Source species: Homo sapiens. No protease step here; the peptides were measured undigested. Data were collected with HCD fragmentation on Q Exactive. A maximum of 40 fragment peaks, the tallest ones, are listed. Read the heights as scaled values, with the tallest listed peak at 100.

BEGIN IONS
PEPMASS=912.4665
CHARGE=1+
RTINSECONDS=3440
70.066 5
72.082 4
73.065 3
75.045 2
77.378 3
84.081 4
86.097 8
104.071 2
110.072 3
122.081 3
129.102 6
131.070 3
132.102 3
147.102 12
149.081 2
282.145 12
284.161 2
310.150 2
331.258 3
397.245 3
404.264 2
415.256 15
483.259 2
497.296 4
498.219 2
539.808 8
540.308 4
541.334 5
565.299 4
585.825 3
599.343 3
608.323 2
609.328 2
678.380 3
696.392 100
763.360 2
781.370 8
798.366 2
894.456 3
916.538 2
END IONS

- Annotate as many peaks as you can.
  70.07	imm P
72.08	imm V
86.10	imm L/I
132.10	y1
282.15	int PPS
284.16	int PSV
397.25	y4-H2O
415.26	y4
498.22	b5
565.30	int PPSPSV
599.34	y6
678.38	y7-H2O
696.39	y7
763.36	b8-H2O
781.37	b8
894.46	prec-H2O

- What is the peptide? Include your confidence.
  SEPPSPSVL
How sure: 0.99

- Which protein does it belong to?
  Proline-rich nuclear receptor coactivator 2 (PNRC2, Q9NPJ4), residues 99 to 107.

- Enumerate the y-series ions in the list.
  y1, y4, y6 and y7.

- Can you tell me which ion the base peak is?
  m/z 696.392: y7, the last 7 residues (PPSPSVL), charge 1+.